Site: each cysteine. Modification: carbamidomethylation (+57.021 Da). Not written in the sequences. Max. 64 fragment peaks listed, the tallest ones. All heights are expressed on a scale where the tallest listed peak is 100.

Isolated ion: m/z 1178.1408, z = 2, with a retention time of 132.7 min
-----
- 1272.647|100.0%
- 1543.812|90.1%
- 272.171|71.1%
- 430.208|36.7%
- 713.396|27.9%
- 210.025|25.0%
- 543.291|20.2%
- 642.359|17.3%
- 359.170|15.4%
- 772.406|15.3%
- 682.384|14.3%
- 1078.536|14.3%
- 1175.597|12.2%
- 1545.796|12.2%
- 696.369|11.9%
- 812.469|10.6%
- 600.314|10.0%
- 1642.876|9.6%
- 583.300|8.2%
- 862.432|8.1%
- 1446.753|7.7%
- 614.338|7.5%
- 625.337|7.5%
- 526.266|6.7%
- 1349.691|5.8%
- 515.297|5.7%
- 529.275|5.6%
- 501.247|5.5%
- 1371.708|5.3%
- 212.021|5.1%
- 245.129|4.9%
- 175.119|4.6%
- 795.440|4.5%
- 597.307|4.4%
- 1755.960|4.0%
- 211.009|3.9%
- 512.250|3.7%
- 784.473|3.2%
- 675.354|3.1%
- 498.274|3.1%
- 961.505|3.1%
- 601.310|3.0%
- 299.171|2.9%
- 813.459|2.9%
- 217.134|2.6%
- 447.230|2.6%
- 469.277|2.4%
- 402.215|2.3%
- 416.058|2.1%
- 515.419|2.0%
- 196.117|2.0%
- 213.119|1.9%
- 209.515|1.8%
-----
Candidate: AVPFNAIVPPPPSIGTDVPVDPR - 0.90
Mods: none; Chemical formula: C109H171N27O31; Error: +1.5 ppm; Intensity explained: 61%; Backbone bonds with an ion: 9 of 22; Precursor neutral mass: 2354.267 Da
Peaks accounted for:
- y15+, 1543.812
- y2+, 272.171
- int. PFNA, 430.208
- b7+, 713.396
- int. PFNAI, 543.291
- int. PFNAIV, 642.359
- int. PFN, 359.170
- y15++, 772.406
- y6+, 682.384
- b7-NH3+, 696.369
- b8+, 812.469
- b6+, 600.314
- y16+, 1642.876
- y14+, 1446.753
- y13+, 1349.691
- b5+, 529.275
- int. PF, 245.129
- y1+, 175.119
- b8-NH3+, 795.440
- y17+, 1755.960
- b5-NH3+, 512.250
- a8+, 784.473
- y13++, 675.354
- int. NAI, 299.171
- int. PF-CO, 217.134

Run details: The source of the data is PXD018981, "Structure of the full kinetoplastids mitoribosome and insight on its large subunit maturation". Organisms in this study: Leishmania tarentolae and Trypanosoma cruzi cruzi. Protease used: trypsin. Acquisition was done on Q Exactive.